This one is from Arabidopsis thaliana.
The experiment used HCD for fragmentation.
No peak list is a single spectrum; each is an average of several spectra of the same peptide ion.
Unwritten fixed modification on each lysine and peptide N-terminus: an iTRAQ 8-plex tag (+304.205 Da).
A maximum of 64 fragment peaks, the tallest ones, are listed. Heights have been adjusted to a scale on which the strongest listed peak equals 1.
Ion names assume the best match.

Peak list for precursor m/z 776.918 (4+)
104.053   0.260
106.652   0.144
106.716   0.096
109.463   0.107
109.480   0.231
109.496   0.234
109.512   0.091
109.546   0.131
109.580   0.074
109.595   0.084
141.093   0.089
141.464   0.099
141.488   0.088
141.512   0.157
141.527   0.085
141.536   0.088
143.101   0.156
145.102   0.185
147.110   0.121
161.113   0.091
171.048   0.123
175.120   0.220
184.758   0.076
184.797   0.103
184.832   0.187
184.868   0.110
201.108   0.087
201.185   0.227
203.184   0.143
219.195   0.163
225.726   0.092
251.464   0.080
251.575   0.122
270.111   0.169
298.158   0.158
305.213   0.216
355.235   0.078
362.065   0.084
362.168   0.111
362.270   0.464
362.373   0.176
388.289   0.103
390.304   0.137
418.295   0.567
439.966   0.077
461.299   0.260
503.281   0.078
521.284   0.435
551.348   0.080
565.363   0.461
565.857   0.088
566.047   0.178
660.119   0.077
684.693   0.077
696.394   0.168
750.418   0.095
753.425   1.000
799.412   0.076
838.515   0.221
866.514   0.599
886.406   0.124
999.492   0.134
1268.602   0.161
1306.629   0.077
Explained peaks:
175.120,y1+ +R
521.284,y4+ +QFA
886.406,y7+ +SYD
999.492,y8+ +I
1268.602,y11+ +PGD
418.295,b1+ +I
565.363,b2+ +F
696.394,b3+ +M
753.425,b4+ +G
866.514,b5+ +L
503.281,y4-H2O+
390.304,a1+
838.515,a5+
270.111,internal-PGD
104.053,imm. M
305.213,cleaved tag
ID: IFMGLMVNPPKPGDISYDQFAR (prob. 0.90)
Molecular formula: C128[13C]14H222N34[15N]2O37S2; Calculated monoisotopic mass: 3103.6448 Da; Intensity explained: 45%; Backbone bonds with an ion: 10 of 21; Organism: Arabidopsis thaliana; Order not shown by the fragments: M6-K11, P12-D14, S16-D18, Q19-A21